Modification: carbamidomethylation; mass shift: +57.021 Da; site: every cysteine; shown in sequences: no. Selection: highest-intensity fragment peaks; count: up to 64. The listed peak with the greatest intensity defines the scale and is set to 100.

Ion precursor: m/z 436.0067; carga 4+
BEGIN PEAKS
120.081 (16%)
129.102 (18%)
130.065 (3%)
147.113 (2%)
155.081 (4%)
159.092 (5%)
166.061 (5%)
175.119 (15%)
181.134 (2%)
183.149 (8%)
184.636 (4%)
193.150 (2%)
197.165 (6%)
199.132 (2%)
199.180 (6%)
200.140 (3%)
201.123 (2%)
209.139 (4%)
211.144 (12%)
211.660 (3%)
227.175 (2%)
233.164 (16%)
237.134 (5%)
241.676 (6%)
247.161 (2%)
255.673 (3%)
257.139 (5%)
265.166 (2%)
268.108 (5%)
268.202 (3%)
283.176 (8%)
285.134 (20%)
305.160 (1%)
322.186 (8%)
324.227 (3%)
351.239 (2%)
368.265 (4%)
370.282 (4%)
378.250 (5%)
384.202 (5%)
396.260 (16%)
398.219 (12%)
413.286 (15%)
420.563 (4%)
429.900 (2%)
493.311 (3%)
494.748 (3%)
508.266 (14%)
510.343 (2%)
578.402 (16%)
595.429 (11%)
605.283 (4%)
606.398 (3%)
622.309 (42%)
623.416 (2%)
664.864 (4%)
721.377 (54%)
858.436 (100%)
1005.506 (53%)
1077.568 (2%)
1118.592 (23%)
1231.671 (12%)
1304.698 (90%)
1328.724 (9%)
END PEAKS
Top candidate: (+43.01)-KKLPLIFHVNWFR - fairly confident, 85%; or other - doubtful, 15%
Calculated monoisotopic mass: 1739.9988 Da
Intensity explained: 69%
Cleavages seen: 10 of 12
Labelled peaks:
BEGIN PEAKS
120.081 (16%) <F immonium>
129.102 (18%) <?>
130.065 (3%) <?>
147.113 (2%) <?>
155.081 (4%) <?>
159.092 (5%) <W immonium>
166.061 (5%) <?>
175.119 (15%) <y(1)+>
181.134 (2%) <?>
183.149 (8%) <int LP-CO>
184.636 (4%) <?>
193.150 (2%) <?>
197.165 (6%) <?>
199.132 (2%) <?>
199.180 (6%) <int LI-CO>
200.140 (3%) <?>
201.123 (2%) <?>
209.139 (4%) <int HV-CO>
211.144 (12%) <int LP>
211.660 (3%) <?>
227.175 (2%) <int LI>
233.164 (16%) <?>
237.134 (5%) <int HV>
241.676 (6%) <?>
247.161 (2%) <b(4)-NH3++>
255.673 (3%) <b(4)++>
257.139 (5%) <int FH-CO>
265.166 (2%) <?>
268.108 (5%) <?>
268.202 (3%) <?>
283.176 (8%) <b(2)-NH3+>
285.134 (20%) <int FH>
305.160 (1%) <y(2)-NH3+>
322.186 (8%) <y(2)+>
324.227 (3%) <int LPL>
351.239 (2%) <?>
368.265 (4%) <?>
370.282 (4%) <?>
378.250 (5%) <?>
384.202 (5%) <int FHV>
396.260 (16%) <b(3)-NH3+>
398.219 (12%) <int IFH>
413.286 (15%) <b(3)+>
420.563 (4%) <?>
429.900 (2%) <?>
493.311 (3%) <b(4)-NH3+>
494.748 (3%) <y(7)-NH3++>
508.266 (14%) <y(3)+>
510.343 (2%) <b(4)+>
578.402 (16%) <?>
595.429 (11%) <?>
605.283 (4%) <y(4)-NH3+>
606.398 (3%) <b(5)-NH3+>
622.309 (42%) <y(4)+>
623.416 (2%) <?>
664.864 (4%) <y(10)++>
721.377 (54%) <y(5)+>
858.436 (100%) <y(6)+>
1005.506 (53%) <y(7)+>
1077.568 (2%) <?>
1118.592 (23%) <y(8)+>
1231.671 (12%) <y(9)+>
1304.698 (90%) <?>
1328.724 (9%) <y(10)+>
END PEAKS

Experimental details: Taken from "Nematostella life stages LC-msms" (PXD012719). The origin of the sample is Nematostella vectensis. Protease used: trypsin. Data acquired on Q Exactive. Peaks come from MaxQuant's processed lists, in which most multiply charged fragments are given as 1+.